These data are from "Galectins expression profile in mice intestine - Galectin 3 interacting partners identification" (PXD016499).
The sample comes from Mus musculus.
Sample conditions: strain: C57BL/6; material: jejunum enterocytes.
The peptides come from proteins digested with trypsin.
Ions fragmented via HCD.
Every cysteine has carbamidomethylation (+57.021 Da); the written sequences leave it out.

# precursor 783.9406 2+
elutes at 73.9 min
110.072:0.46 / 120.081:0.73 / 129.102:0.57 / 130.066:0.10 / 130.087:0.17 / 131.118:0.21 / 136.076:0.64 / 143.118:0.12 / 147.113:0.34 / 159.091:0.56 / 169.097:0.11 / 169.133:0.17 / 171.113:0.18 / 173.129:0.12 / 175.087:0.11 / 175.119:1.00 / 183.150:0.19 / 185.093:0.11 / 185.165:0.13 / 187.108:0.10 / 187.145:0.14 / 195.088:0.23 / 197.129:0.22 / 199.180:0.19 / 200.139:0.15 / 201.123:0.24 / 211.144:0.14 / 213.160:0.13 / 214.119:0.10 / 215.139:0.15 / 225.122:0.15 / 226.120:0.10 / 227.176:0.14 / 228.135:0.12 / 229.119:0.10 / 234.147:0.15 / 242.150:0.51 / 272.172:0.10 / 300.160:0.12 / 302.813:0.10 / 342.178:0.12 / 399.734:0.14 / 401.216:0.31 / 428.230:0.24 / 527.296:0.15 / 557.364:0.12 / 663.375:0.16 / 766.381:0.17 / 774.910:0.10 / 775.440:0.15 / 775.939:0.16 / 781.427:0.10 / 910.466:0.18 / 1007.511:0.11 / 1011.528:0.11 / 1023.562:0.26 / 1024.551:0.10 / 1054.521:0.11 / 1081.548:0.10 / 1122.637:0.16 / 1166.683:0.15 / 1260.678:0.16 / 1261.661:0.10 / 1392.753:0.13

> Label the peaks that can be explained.
imm(W) 159.09, y1 175.12, b3 242.15, y6^2 399.73, y3 401.22, b4 428.23, b5 527.30, y10^2 663.38, prec-NH3^2 775.44, prec-NH3^2 isotope 775.94, y6-NH3 781.43, y7-NH3 910.47, y8-NH3 1023.56, y9-NH3 1122.64, b10 1166.68, b12 1392.75

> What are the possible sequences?
1. GALWVLEQLRPER | firm

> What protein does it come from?
Endonuclease G, mitochondrial (Endog, O08600), residues 88 to 100.